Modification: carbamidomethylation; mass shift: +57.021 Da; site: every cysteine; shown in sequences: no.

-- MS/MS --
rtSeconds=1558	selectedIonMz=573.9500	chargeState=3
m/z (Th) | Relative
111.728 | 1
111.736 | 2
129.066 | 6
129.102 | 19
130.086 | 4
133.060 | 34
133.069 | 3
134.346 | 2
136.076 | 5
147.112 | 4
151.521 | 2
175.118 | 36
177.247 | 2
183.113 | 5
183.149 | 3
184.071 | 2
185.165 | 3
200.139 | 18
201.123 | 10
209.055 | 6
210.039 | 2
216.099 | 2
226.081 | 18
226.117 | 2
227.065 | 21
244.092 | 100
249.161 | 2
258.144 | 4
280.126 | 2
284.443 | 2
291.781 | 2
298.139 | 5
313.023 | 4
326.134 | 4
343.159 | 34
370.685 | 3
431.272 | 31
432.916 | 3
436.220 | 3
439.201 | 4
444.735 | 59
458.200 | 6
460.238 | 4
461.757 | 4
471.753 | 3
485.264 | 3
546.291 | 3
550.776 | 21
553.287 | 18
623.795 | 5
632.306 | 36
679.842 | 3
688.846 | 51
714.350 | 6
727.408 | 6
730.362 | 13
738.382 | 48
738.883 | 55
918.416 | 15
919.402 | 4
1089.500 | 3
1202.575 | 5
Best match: DQVIYPDGREDQKR isolated at M+1 (0.90)
Mods: none
Formula: C72H115N23O26
Explained intensity: 69%
Protein: ATP-binding cassette sub-family D member 3 (ABCD3, P28288)
Protein positions: 521-534
Order not shown by the fragments: D1-Q2, P6-D7, G8-D11, Q12-K13
Peak annotations: immonium Y at 136.076 | y1 at 175.118 | a2 at 216.099 | b2-H2O at 226.081 | b2-NH3 at 227.065 | b2 at 244.092 | b3-NH3 at 326.134 | b3 at 343.159 | y3 at 431.272 | y7-NH3²⁺ at 436.220 | y7²⁺ at 444.735 | int DGRE at 458.200 | y9²⁺ at 550.776 | y10-NH3²⁺ at 623.795 | y10²⁺ at 632.306 | y11-H2O²⁺ at 679.842 | y11²⁺ at 688.846 | y12²⁺ at 738.382 | y12²⁺ 13C at 738.883

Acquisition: Derived from Homo sapiens. Enzymatic digestion was performed using trypsin. Spectra were acquired by HCD fragmentation.